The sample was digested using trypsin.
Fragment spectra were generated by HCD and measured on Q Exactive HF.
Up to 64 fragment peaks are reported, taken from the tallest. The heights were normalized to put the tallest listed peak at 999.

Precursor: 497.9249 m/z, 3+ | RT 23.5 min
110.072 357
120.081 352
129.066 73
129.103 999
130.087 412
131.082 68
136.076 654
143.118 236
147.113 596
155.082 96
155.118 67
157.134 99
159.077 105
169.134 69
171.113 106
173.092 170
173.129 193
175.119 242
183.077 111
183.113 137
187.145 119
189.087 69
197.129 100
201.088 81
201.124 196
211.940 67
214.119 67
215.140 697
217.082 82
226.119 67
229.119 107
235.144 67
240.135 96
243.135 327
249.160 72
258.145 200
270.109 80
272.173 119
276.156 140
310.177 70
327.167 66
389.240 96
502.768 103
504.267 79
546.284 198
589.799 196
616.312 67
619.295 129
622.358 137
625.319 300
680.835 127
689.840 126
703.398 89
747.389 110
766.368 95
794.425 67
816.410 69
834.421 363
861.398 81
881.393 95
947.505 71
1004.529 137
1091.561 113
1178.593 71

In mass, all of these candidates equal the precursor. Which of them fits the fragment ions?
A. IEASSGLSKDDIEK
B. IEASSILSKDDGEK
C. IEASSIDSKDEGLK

A

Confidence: very strong
Matched peaks:
m/z 147.113: y1
m/z 276.156: y2
m/z 389.240: y3
m/z 504.267: y4
m/z 619.295: y5
m/z 747.389: y6
m/z 834.421: y7
m/z 947.505: y8
m/z 1004.529: y9
m/z 502.768: y9 2+
m/z 1091.561: y10
m/z 546.284: y10 2+
m/z 1178.593: y11
m/z 589.799: y11 2+
m/z 625.319: y12 2+
m/z 689.840: y13 2+
m/z 243.135: b2
m/z 129.103: y1-H2O
m/z 130.087: y1-NH3
m/z 258.145: y2-H2O
m/z 816.410: y7-H2O
m/z 616.312: y12-H2O 2+
m/z 680.835: y13-H2O 2+
m/z 215.140: a2
m/z 131.082: internal AS-CO
m/z 143.118: internal GL-CO
m/z 159.077: internal AS
m/z 171.113: internal GL
m/z 173.092: internal EA-CO
m/z 173.129: internal LS-CO
m/z 183.077: internal EA-H2O
m/z 183.113: internal LS-H2O
m/z 201.088: internal EA
m/z 201.124: internal LS
m/z 229.119: internal DI